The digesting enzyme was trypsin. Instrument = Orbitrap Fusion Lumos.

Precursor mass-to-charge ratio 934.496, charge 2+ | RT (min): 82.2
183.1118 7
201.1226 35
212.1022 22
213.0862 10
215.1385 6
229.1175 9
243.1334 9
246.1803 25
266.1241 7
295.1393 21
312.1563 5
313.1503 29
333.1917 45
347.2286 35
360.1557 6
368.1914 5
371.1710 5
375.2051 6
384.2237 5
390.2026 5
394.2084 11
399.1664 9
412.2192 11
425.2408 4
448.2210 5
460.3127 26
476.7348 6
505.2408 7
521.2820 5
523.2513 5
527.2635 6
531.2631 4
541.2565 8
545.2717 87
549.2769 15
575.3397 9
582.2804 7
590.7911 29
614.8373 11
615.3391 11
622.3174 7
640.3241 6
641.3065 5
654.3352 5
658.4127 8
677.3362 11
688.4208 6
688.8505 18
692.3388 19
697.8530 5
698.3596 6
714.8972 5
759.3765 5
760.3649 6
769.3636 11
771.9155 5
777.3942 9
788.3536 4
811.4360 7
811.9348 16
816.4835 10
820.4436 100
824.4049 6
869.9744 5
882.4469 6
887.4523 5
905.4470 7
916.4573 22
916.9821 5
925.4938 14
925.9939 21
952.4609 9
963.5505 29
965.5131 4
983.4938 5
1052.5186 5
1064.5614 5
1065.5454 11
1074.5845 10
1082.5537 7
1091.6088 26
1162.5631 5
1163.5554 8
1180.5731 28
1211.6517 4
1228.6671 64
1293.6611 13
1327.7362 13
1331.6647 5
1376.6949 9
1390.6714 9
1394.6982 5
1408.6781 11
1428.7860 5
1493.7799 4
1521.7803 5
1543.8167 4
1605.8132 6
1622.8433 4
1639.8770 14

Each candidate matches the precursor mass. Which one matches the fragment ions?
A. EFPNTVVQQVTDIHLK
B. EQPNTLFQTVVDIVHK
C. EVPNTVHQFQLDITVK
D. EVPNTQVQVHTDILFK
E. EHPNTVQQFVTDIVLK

Chosen: C (EVPNTVHQFQLDITVK). The number of matched b and y ions is 1 for A, 1 for B, 28 for C, 9 for D and 6 for E.

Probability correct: 99%
Annotated peaks: a2 201.1226; int. PN 212.1022; int. IT 215.1385; b2 229.1175; y2 246.1803; int. HQ 266.1241; int. PNT-H2O 295.1393; int. PNT 313.1503; y3 347.2286; int. VPNT 412.2192; y4 460.3127; b5-H2O 523.2513; b5 541.2565; int. PNTVH 549.2769; y5 575.3397; b10-NH3++ 582.2804; b10++ 590.7911; y10++ 614.8373; y10++ M+1 615.3391; b6-H2O 622.3174; b6 640.3241; int. PNTVHQ 677.3362; y6 688.4208; y12++ 714.8972; b7-H2O 759.3765; b7-NH3 760.3649; y13++ 771.9155; b7 777.3942; y14-H2O++ 811.4360; y14-NH3++ 811.9348; y7 816.4835; y14++ 820.4436; y15++ 869.9744; b8 905.4470; parent-H2O++ 925.4938; parent-NH3++ 925.9939; y8 963.5505; b9 1052.5186; y9-NH3 1074.5845; y9 1091.6088; b10-H2O 1162.5631; b10-NH3 1163.5554; b10 1180.5731; y10-NH3 1211.6517; y10 1228.6671; b11 1293.6611; y11 1327.7362; b12-H2O 1390.6714; b12 1408.6781; y12 1428.7860; a13 1493.7799; b13 1521.7803; y14 1639.8770